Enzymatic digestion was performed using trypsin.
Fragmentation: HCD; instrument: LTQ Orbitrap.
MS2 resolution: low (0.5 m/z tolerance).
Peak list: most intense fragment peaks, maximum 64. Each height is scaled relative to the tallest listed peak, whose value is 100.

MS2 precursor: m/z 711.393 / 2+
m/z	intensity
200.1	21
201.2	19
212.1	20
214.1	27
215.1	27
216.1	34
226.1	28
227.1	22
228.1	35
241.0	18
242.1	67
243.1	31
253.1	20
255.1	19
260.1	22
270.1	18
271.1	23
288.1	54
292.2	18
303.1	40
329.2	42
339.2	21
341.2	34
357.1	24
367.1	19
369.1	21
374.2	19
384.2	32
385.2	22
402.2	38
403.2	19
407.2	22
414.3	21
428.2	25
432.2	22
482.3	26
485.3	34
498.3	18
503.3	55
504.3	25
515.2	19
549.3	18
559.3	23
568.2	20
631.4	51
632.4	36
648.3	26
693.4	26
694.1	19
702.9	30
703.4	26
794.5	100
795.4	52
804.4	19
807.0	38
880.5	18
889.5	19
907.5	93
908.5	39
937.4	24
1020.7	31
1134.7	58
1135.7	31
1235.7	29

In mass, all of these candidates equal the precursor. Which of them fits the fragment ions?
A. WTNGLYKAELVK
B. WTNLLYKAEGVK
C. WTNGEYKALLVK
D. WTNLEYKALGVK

B
Matched b and y ion counts: 9 for A, 13 for B, 7 for C and 11 for D.

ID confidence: 0.99
Ions assigned: y2-H2O at 228.1, a2 at 260.1, b2-H2O at 270.1, b2 at 288.1, y3 at 303.1, a3 at 374.2, b3-H2O at 384.2, b3 at 402.2, y4-H2O at 414.3, y4 at 432.2, y5-H2O at 485.3, b4-NH3 at 498.3, y5 at 503.3, b4 at 515.2, y6 at 631.4, prec-H2O 2+ at 702.9, y7 at 794.5, y7 M+1 at 795.4, y8-H2O at 889.5, y8 at 907.5, y8 M+1 at 908.5, y9 at 1020.7, y10 at 1134.7, y10 M+1 at 1135.7, y11 at 1235.7